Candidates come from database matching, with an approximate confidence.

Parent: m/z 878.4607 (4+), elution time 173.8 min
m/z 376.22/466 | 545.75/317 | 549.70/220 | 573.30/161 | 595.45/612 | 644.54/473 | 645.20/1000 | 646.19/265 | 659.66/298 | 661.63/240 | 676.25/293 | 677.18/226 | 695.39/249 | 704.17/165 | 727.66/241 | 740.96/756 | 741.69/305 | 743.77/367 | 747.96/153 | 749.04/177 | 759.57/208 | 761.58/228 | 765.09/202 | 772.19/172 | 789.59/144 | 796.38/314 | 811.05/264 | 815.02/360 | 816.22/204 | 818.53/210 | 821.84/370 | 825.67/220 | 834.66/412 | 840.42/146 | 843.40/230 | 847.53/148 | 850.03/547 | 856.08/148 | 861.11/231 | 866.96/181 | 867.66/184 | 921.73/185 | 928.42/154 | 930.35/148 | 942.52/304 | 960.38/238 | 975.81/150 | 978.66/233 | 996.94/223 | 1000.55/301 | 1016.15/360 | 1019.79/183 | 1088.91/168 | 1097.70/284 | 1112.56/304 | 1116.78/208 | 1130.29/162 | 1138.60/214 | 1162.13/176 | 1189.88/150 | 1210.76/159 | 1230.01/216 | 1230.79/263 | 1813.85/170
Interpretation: [TMT6plex]-M[Oxidation]INPEFLVQYFGQPVLTPPQGLEC[Carbamidomethyl]MK[TMT6plex]
Reliability: 90%
Close rivals: none in contention
Molecular formula: C155[13C]8H254N34[15N]2O43S3
Matched intensity: 35%
Bond coverage: 10 of 25
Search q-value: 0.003
From protein: Clathrin heavy chain (PAPYR_10260, A0ABQ8U846)
Position in protein: 637-662
Organism: Paratrimastix pyriformis
Termini: one end was not made by the enzyme
Stretches of unproven order: M1-L7, G12-Q13, P14-L16, P18-L22, E23-M25
Annotation:
376.22 → y1
545.75 → b7++
595.45 → b8++
645.20 → y9++
695.39 → y10++
740.96 → b10++
796.38 → y4
850.03 → y13++
942.52 → y15++
960.38 → b6-NH3
1016.15 → y16++
1097.70 → y17++
1112.56 → b17++
1189.88 → b8

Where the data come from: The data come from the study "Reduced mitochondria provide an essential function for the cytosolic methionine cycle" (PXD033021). The sample analysed here came from Paratrimastix pyriformis. Experimental condition: material: cells; tmt channels: differential centrifugation subcellular fractions (LOPIT). The peptides result from digestion with trypsin. Fragmentation was carried out by CID, with Orbitrap Fusion as the instrument. Fragments were measured at unit resolution, so match them within 0.5 m/z.